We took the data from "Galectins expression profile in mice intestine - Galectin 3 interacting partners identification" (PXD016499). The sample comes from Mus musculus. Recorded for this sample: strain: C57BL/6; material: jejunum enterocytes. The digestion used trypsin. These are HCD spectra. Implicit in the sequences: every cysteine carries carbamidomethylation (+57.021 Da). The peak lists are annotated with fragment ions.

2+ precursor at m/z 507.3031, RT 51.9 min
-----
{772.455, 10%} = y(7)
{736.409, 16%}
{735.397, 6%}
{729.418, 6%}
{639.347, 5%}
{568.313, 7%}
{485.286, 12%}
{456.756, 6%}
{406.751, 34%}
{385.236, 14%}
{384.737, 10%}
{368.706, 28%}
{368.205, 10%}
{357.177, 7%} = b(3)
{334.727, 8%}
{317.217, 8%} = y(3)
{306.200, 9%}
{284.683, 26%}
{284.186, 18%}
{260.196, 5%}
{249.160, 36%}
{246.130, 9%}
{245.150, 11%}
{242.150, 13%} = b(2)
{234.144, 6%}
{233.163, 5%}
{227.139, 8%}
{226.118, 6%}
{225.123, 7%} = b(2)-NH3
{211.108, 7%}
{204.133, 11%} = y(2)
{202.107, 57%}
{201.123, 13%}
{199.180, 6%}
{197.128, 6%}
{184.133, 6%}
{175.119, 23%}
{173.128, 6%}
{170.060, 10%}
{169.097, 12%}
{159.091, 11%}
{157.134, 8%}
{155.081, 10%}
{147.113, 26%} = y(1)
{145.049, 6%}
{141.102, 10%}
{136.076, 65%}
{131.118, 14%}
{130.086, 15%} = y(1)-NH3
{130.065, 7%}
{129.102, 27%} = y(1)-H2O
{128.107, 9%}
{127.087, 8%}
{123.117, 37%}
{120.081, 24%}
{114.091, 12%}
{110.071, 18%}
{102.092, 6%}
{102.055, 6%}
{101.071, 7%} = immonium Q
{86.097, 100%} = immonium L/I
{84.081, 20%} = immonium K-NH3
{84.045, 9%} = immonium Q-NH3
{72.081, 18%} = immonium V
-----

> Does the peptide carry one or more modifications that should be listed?
No, nothing to report.

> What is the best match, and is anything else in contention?
LQDLQVLGK (confidence 99%)

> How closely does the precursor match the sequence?
Calculation gives m/z 507.3031, hence an error of 0.0 ppm.

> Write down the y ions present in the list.
y1, y2, y3 and y7.

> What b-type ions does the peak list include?
b2 and b3.

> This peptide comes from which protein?
Apolipoprotein B-100 (Apob, E9Q414), residues 789 to 797.